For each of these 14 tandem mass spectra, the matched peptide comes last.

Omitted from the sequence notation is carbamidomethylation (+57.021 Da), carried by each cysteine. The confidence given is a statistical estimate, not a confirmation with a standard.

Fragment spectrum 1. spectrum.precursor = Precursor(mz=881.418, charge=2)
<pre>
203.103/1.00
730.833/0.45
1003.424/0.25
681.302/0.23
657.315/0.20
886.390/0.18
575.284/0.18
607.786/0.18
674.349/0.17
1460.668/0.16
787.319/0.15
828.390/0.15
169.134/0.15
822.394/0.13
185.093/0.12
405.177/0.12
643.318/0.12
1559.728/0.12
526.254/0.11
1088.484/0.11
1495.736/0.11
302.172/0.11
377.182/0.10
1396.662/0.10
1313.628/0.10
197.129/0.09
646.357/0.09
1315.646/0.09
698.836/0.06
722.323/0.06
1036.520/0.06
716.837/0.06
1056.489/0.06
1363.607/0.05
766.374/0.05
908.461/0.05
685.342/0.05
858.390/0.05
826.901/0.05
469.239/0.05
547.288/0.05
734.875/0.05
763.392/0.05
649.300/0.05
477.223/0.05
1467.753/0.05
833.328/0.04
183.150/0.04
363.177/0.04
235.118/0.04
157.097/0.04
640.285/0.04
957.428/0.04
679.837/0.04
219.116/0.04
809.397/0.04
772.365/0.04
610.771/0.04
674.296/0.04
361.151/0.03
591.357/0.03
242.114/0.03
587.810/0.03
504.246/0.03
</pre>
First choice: VPSGYGLPHQNYM(ox)VPS
Confidence in the match: 99%
Next best: none in contention
Fragment annotation:
ion	m/z
y2	203.103
b13^2	730.833
b12^2	657.315
internal PSGYGL	575.284
b7	674.349
b13	1460.668
internal PHQNYM(ox)	787.319
a2	169.134
y2-H2O	185.093
internal PSGY	405.177
b14	1559.728
y9	1088.484
b14-CH4SO	1495.736
y3	302.172
b13-CH4SO	1396.662
b12	1313.628
b2	197.129
a7	646.357
b13-NH3^2	722.323
b10	1036.520
b9	908.461
internal PHQN	477.223
internal PHQ	363.177
internal PH	235.118
internal PHQNY	640.285
internal PSG	242.114
b5	504.246

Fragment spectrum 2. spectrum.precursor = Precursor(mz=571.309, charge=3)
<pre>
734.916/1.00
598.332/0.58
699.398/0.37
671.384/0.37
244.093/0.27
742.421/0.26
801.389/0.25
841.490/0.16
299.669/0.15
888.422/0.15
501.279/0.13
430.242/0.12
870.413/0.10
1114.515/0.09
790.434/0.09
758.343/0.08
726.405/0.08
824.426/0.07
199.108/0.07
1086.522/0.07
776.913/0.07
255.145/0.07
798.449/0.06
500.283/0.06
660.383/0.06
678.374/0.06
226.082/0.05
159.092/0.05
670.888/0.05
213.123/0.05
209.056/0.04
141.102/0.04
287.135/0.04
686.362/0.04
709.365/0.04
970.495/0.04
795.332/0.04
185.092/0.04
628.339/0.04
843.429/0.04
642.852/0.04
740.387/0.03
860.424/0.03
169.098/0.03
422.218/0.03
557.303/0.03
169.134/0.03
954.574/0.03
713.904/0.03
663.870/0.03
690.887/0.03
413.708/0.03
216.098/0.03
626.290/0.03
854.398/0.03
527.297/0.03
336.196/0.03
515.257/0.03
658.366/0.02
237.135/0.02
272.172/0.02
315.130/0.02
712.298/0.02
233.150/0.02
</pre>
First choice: DQAGTRELVAPRANTL
Confidence in the match: 99%
Next best: none in contention
Fragment annotation:
ion	m/z
y14^2	734.916
y13^2	699.398
y6	671.384
b2	244.093
y7	742.421
y8	841.490
y15-NH3^2	790.434
b7	758.343
y14-NH3^2	726.405
internal TREL	500.283
b2-H2O	226.082
y12^2	670.888
internal AP-CO	141.102
a3	287.135
b9	970.495
b14^2	740.387
internal AP	169.098
y5-NH3	557.303
y9	954.574
y13-NH3^2	690.887
a2	216.098
b8-NH3	854.398
y6^2	336.196
b3	315.130
y2	233.150

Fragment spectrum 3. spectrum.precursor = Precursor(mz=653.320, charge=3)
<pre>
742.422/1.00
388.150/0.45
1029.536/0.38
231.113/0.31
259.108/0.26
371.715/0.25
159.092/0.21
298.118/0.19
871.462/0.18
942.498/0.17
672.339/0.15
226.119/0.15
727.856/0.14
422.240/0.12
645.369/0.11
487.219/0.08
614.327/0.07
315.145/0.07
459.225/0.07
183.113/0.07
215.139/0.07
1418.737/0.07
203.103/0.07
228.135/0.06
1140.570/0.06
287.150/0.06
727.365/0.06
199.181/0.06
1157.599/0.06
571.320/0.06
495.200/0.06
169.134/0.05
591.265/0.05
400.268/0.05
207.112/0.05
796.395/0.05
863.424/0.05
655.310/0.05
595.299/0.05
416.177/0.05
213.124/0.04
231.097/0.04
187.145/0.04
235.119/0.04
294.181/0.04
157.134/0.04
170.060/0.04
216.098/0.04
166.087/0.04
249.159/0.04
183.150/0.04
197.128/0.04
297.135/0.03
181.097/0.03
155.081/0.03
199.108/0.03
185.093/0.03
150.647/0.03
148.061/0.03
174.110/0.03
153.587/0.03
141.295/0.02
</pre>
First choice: (pyro)-QFEVQWQSAEPGSTPRK
Confidence in the match: 99%
Next best: none in contention
Fragment annotation:
ion	m/z
y7	742.422
b3	388.150
y10	1029.536
a2	231.113
b2	259.108
y7^2	371.715
imm. W	159.092
y8	871.462
y9	942.498
y12^2	672.339
y13-NH3^2	727.856
y6	645.369
b4	487.219
internal QW	315.145
a4	459.225
internal VQ	228.135
y11-NH3	1140.570
internal QW-CO	287.150
y13-H2O^2	727.365
y11	1157.599
y5-NH3	571.320
y3	400.268
internal QSAE	416.177
internal QS	216.098
internal TP-H2O	181.097
internal PG	155.081
internal TP	199.108

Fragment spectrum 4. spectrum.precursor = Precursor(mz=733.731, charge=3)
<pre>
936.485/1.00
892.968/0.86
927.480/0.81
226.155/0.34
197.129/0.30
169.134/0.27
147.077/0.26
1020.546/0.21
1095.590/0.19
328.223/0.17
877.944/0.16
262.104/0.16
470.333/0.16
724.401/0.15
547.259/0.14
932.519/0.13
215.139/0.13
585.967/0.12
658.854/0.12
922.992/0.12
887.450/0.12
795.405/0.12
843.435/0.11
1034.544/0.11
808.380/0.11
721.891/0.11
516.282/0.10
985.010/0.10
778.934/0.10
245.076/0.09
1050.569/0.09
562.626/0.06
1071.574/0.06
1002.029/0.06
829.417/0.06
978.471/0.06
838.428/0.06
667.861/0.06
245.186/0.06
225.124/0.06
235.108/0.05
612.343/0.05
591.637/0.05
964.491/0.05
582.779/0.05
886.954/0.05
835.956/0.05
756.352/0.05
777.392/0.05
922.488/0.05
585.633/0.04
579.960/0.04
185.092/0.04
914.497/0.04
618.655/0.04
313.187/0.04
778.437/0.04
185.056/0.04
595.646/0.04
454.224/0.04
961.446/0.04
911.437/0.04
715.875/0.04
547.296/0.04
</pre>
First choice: VPSAPERTYRATLINDSPVL
Confidence in the match: 99%
Next best: none in contention
Fragment annotation:
ion	m/z
b17^2	936.485
b16^2	892.968
b17-H2O^2	927.480
b2	197.129
a2	169.134
y3	328.223
internal TL	215.139
y16^2	922.992
b19^2	1034.544
b13^2	721.891
b18^2	985.010
y19^2	1050.569
y18^2	1002.029
internal PS	185.092
b14^2	778.437

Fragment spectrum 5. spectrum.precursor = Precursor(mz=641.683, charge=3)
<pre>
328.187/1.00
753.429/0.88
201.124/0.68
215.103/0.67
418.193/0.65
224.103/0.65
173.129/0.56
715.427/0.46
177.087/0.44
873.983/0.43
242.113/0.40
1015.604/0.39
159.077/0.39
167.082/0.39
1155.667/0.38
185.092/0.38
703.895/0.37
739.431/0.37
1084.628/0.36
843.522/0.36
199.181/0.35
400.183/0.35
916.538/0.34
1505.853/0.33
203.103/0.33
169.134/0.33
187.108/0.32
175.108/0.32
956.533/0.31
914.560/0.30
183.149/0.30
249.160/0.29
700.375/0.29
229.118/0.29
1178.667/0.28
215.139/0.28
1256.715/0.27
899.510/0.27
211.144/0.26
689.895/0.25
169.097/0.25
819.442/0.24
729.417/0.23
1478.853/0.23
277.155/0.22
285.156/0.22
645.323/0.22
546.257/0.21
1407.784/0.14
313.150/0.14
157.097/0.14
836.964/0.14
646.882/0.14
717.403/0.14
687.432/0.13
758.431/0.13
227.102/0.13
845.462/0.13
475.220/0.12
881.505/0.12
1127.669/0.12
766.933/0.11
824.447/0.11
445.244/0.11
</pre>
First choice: VDLYTAKGLFRAAVPSGAS
Confidence in the match: 90%
Next best: none in contention
Fragment annotation:
ion	m/z
b3	328.187
b14^2	753.429
b2	215.103
y5	418.193
internal PSG-H2O	224.103
y2	177.087
b17^2	873.983
internal PSG	242.113
y2-H2O	159.077
b13^2	703.895
y5-H2O	400.183
b14	1505.853
a2	187.108
b6-H2O	645.323
internal PSGA	313.150
b16-NH3^2	836.964

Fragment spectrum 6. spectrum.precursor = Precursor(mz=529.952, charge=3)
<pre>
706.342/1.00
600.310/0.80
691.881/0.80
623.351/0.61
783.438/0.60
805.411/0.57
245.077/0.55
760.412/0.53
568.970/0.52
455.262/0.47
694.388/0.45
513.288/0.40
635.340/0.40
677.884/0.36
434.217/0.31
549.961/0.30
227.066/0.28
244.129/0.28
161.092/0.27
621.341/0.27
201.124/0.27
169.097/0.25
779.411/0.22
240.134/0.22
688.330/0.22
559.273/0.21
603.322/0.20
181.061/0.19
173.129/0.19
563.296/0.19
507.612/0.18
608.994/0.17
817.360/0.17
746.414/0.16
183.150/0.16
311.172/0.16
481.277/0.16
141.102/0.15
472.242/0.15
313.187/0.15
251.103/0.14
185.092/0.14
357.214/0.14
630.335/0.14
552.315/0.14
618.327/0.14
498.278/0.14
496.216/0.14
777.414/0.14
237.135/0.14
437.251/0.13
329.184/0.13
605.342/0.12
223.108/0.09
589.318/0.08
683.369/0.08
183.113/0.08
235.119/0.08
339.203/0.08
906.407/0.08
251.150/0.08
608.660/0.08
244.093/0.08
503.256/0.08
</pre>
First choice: KDIDSFVPSKAAPAAA
Confidence in the match: 99%
Next best: none in contention
Fragment annotation:
ion	m/z
b6	706.342
y9	783.438
b7	805.411
internal PSKAA	455.262
b2	244.129
y2	161.092
internal AAP	240.134
b6-H2O	688.330
b5	559.273
y4-H2O	311.172
b4	472.242
internal PSK	313.187
b3	357.214
b12^2	630.335
internal PSKAAP	552.315
a7	777.414
y4	329.184
b3-H2O	339.203

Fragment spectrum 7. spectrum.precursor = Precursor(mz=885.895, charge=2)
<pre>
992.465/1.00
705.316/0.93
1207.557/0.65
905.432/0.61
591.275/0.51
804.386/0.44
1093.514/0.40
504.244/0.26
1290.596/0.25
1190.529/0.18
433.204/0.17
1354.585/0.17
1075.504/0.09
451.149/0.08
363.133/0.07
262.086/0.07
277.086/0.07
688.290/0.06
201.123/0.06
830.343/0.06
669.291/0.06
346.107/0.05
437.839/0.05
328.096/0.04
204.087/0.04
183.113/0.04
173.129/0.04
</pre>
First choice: LSSEM(ox)NTSTVNSAREE
Confidence in the match: 99%
Next best: none in contention
Fragment annotation:
ion	m/z
y9	992.465
y6	705.316
y11	1207.557
y8	905.432
y5	591.275
y7	804.386
y10	1093.514
y4	504.244
y12-CH4SO	1290.596
y11-NH3	1190.529
y3	433.204
y12	1354.585
y10-H2O	1075.504
internal SSEM(ox)	451.149
internal M(ox)NT	363.133
internal M(ox)N	262.086
internal EM(ox)	277.086
y6-NH3	688.290
b2	201.123
y12-NH3^2	669.291
b2-H2O	183.113
a2	173.129

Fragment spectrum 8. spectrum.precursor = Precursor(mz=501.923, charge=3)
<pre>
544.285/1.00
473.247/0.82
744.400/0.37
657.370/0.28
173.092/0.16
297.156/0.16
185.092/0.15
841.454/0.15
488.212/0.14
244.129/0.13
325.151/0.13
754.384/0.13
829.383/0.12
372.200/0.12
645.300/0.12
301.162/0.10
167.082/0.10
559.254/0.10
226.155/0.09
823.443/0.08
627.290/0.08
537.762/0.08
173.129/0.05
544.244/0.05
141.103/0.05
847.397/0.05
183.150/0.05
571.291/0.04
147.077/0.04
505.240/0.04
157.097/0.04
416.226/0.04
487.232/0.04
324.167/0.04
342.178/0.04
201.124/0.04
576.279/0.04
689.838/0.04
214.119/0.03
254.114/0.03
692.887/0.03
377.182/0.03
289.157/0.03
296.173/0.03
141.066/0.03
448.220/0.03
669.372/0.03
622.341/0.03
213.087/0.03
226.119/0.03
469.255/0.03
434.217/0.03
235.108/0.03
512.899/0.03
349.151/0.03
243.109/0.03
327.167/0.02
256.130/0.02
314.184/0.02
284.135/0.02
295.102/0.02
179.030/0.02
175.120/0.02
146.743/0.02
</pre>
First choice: QGGVYASPSIAGSRPG
Confidence in the match: 99%
Next best: none in contention
Fragment annotation:
ion	m/z
y6	544.285
y5	473.247
y8	744.400
y7	657.370
y2	173.092
internal SP	185.092
y9	841.454
b5-NH3	488.212
b4-NH3	325.151
b9-H2O	829.383
internal AGSR	372.200
b7-H2O	645.300
internal GSR	301.162
internal SP-H2O	167.082
b6-NH3	559.254
y9-H2O	823.443
internal SI-CO	173.129
b9	847.397
b5	505.240
internal GV	157.097
y4	416.226
b5-H2O	487.232
b4-H2O	324.167
b4	342.178
internal SI	201.124
b6	576.279
internal GGV	214.119
internal GGVY	377.182
internal YA	235.108
b3	243.109
internal ASP	256.130
a4	314.184

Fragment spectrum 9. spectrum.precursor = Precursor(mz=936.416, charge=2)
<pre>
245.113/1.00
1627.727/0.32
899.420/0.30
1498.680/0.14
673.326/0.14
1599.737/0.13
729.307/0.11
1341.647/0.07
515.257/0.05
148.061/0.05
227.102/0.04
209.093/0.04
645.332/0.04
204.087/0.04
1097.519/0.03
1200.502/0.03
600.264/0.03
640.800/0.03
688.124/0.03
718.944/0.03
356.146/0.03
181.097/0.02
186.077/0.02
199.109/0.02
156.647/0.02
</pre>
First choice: DSRGVGTPEPTNSAEEPE
Confidence in the match: 90%
Next best: none in contention
Fragment annotation:
ion	m/z
y2	245.113
b16	1627.727
b9	899.420
b15	1498.680
b7	673.326
b5	515.257
y1	148.061
y2-H2O	227.102
a7	645.332
b11	1097.519
internal PTNSAE	600.264
b13-H2O^2	640.800
y3-H2O	356.146
internal TP-H2O	181.097
internal TP	199.109

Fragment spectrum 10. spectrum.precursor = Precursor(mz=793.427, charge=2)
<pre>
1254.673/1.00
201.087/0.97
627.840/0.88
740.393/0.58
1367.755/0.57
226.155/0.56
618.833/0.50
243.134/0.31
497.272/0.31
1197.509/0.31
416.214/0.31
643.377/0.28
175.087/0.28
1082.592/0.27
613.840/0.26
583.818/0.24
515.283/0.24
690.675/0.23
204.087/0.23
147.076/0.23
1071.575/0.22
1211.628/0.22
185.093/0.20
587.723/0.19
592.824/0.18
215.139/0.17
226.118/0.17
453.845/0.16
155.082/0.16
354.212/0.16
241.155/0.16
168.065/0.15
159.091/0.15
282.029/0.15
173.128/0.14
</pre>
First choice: ADKTVKGPDGLTALEA
Confidence in the match: 90%
Next best: none in contention
Fragment annotation:
ion	m/z
b13	1254.673
y2-H2O	201.087
b13^2	627.840
b15-NH3^2	740.393
b14	1367.755
b13-H2O^2	618.833
internal LE	243.134
b5-H2O	497.272
b4	416.214
b6	643.377
b11	1082.592
b5	515.283
y11	1071.575
internal LT	215.139
internal GP	155.082

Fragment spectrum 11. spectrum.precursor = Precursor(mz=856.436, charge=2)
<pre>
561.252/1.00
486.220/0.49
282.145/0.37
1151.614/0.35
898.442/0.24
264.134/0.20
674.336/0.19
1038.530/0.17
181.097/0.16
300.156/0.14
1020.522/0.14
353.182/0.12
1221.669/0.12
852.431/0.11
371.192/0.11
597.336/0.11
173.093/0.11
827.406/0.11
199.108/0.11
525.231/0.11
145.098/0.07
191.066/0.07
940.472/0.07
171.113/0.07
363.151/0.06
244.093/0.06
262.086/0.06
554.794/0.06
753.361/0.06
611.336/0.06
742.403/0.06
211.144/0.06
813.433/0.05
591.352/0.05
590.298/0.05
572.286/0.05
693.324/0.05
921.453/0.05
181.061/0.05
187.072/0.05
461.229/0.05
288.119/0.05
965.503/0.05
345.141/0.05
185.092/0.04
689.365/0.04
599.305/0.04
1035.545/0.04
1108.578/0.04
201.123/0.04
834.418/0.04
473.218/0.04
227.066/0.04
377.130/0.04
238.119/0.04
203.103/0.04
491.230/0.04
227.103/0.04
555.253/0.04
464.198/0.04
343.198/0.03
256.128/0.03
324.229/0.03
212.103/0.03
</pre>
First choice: NM(ox)KTVYVSVLPTTADG
Confidence in the match: 99%
Next best: none in contention
Fragment annotation:
ion	m/z
y6	561.252
internal PTTAD	486.220
internal PTT-H2O	282.145
b10	1151.614
y7	674.336
b9	1038.530
internal PT-H2O	181.097
internal PTT	300.156
b9-H2O	1020.522
b7	852.431
internal PTTA	371.192
internal TA	173.093
internal PT	199.108
internal TA-CO	145.098
y2	191.066
internal PT-CO	171.113
y4	363.151
y3-H2O	244.093
b2	262.086
b6	753.361
internal LP	211.144
b5	590.298
b5-H2O	572.286
b8-H2O	921.453
internal AD	187.072
b8-H2O^2	461.229
internal TAD	288.119
y4-H2O	345.141
internal TT-H2O	185.092
b6-CH4SO	689.365
internal TV	201.123
b7-H2O	834.418
b4-H2O	473.218
internal TT	203.103
b4	491.230
y5	464.198

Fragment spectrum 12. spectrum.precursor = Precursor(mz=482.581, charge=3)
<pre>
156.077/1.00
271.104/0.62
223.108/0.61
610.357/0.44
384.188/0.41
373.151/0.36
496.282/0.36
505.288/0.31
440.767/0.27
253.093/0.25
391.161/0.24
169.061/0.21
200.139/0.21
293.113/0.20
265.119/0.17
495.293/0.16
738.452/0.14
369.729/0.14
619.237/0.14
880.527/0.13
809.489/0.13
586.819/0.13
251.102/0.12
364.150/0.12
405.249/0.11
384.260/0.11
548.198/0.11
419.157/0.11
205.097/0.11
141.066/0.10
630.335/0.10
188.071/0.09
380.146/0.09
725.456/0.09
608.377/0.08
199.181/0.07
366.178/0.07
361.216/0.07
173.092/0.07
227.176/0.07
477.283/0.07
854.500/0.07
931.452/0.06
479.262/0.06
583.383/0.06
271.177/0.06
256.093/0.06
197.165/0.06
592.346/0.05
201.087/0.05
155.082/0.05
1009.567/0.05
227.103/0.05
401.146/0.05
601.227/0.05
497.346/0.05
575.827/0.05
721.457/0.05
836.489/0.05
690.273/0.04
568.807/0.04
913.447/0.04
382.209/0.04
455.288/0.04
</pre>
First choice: EGSYEAAKILLDH
Confidence in the match: 85%
Next best: EGSYEAAKLLLDH (15%)
Leucine and isoleucine cannot be told apart here.
Fragment annotation under the best match:
ion	m/z
y1	156.077
y2	271.104
internal SY-CO	223.108
y5	610.357
y3	384.188
y9-H2O^2	496.282
y9^2	505.288
y8^2	440.767
y2-H2O	253.093
b2-H2O	169.061
internal AK	200.139
internal YE	293.113
internal YE-CO	265.119
y6	738.452
y6^2	369.729
b6-H2O	619.237
y8	880.527
y7	809.489
y10^2	586.819
internal SY	251.102
internal YEA	364.150
y7^2	405.249
internal AAKI	384.260
b5-H2O	548.198
b4-H2O	419.157
y11^2	630.335
internal SYE	380.146
internal IL-CO	199.181
y3-H2O	366.178
y6-NH3^2	361.216
internal EA-CO	173.092
internal IL	227.176
b9-H2O	931.452
y4-H2O	479.262
internal AAK	271.177
b3-H2O	256.093
y5-H2O	592.346
internal EA	201.087
y9	1009.567
b7-H2O	690.273
internal ILLD	455.288

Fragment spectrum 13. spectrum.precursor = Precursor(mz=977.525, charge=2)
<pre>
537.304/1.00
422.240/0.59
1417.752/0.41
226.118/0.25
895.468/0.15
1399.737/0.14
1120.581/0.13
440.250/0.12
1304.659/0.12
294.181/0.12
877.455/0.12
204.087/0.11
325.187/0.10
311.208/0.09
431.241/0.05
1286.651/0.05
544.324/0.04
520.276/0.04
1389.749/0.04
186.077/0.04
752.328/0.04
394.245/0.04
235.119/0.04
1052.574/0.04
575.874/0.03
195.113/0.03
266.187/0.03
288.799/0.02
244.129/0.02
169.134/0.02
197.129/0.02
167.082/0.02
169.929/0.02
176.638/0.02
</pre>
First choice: LPPHVYSTPQPSLPPVQP
Confidence in the match: 90%
Next best: none in contention
Fragment annotation:
ion	m/z
y5	537.304
y4-H2O	422.240
b13	1417.752
y2-H2O	226.118
b8	895.468
b13-H2O	1399.737
b10	1120.581
y4	440.250
b12	1304.659
internal PPV	294.181
b8-H2O	877.455
y3-H2O	325.187
internal PPHV	431.241
b12-H2O	1286.651
b5	544.324
y5-NH3	520.276
a13	1389.749
internal PH	235.119
internal PP	195.113
y2	244.129
internal PV-CO	169.134
internal PV	197.129

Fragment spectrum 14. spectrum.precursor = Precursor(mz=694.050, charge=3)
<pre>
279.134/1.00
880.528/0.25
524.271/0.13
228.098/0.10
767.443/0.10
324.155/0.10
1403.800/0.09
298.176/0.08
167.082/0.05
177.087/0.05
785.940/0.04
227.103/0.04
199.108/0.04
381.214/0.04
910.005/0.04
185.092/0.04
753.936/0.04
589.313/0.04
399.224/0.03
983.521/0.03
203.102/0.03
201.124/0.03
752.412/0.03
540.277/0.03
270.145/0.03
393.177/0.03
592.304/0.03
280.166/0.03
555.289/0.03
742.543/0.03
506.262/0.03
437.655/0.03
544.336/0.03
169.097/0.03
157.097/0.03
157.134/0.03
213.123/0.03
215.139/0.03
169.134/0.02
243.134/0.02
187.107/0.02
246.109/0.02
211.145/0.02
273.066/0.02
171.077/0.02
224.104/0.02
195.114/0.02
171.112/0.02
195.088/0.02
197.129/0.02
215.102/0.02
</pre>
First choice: LPSNQKVIPPESLPSLTPY
Confidence in the match: 90%
Next best: none in contention
Fragment annotation:
ion	m/z
y2	279.134
b8	880.528
internal PPESL	524.271
b7	767.443
internal PPE	324.155
b13	1403.800
b3	298.176
internal PS-H2O	167.082
internal PE	227.103
internal TP	199.108
internal PS	185.092
internal PSLT	399.224
internal SL	201.124
b5	540.277
b3-H2O	280.166
internal PSNQK	555.289
internal PS-CO	157.097
internal LT	215.139
b2	211.145
internal PP	195.114
internal TP-CO	171.112
internal LT-H2O	197.129

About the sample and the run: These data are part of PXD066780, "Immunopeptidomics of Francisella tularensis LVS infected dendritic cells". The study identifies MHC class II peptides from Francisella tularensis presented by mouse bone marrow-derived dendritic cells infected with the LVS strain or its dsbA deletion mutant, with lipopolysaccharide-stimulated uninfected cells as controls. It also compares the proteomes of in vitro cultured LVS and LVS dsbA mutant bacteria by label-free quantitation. These peptides were analyzed without prior protease digestion. Recorded on Q Exactive.